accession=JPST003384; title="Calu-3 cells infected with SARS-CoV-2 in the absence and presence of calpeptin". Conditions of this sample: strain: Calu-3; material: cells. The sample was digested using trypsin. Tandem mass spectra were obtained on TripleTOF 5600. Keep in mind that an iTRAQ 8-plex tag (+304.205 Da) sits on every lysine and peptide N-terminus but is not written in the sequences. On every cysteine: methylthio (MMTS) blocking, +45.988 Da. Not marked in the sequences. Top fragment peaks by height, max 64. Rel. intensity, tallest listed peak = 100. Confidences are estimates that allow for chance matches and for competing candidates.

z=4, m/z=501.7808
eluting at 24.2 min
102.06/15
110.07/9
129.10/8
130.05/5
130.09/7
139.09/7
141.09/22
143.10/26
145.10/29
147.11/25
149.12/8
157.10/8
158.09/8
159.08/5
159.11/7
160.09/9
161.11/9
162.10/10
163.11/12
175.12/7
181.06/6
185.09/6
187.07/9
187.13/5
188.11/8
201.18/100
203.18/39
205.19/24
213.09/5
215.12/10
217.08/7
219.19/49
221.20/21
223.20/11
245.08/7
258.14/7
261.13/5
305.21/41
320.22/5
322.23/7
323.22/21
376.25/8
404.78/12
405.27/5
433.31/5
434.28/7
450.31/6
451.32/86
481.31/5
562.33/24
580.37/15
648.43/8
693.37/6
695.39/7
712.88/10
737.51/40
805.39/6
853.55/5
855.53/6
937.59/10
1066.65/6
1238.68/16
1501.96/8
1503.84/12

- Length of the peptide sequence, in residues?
  Residues: 10.

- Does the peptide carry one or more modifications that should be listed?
  Modifications to report: none.

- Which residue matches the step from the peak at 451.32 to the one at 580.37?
  For a gap of 129.05, the match is glutamate (E), with residue mass 129.04.

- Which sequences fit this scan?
  KAEEGDADEK (0.99)

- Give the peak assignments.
  102.06  immonium E
305.21  cleaved tag
404.78  b2^2+
433.31  y1-H2O
451.32  y1
562.33  b5^2+
580.37  y2
695.39  y3
712.88  b8^2+
737.51  b1
937.59  b3
1066.65  b4
1238.68  b6

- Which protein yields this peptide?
  17S U2 SnRNP complex component HTATSF1 (HTATSF1, O43719), residues 662 to 671.

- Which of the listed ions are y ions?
  y1, y2 and y3.

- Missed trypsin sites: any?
  1: after K1.

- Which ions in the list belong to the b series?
  b1, b2, b3, b4, b5, b6 and b8.